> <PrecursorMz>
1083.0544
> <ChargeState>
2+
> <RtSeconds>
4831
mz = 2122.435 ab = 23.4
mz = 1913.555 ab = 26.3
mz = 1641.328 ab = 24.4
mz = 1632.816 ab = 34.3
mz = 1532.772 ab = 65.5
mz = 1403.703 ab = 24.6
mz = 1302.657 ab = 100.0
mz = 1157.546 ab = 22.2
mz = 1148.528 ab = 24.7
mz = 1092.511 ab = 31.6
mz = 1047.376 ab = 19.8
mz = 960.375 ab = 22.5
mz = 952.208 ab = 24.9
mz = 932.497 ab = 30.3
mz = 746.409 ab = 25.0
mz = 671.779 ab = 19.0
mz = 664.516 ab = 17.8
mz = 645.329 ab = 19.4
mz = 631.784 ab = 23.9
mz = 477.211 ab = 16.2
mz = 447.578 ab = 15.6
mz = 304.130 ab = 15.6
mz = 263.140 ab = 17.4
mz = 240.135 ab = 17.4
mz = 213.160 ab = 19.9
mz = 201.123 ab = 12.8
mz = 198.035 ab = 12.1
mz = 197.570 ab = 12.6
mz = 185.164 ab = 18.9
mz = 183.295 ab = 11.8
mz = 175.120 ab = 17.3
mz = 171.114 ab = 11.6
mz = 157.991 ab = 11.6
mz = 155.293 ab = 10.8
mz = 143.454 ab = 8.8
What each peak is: y1+ (175.120) | y8+ (746.409) | y9+ (932.497) | y10+ (1092.511) | y12+ (1302.657) | y13+ (1403.703) | y14+ (1532.772) | b2+ (213.160) | a2+ (185.164) | int. IS (201.123) | int. YV (263.140)
Peptide candidates:
* LVGTYVETPLC(+57.02)WAISTGAAR	90%
Formula: C97H153N25O29S | Precursor mass error: -2.0 ppm | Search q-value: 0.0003 | Protein: Ca3427-like PBP 2 domain-containing protein (MMYC01_207227, A0A175VX93) | Location: 80-99 | Organism: Madurella mycetomatis | Order not fixed by the main ion series: L1-V2, G3-V6, P9-L10, A13-A19

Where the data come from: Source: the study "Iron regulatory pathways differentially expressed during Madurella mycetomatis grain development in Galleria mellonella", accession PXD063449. The sample was obtained from Madurella mycetomatis. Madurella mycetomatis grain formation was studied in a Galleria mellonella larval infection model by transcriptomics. Conditions of this sample: strain: MM55; material: mycelia; treatment: iron limitation; time: 7 days; medium: iron-deplete yeast nitrogen base with glucose and glutamine, pH 6.5; extract: SDS lysate, FASP tryptic digest. Digestion enzyme: trypsin. Instrument and fragmentation method: Q Exactive, HCD.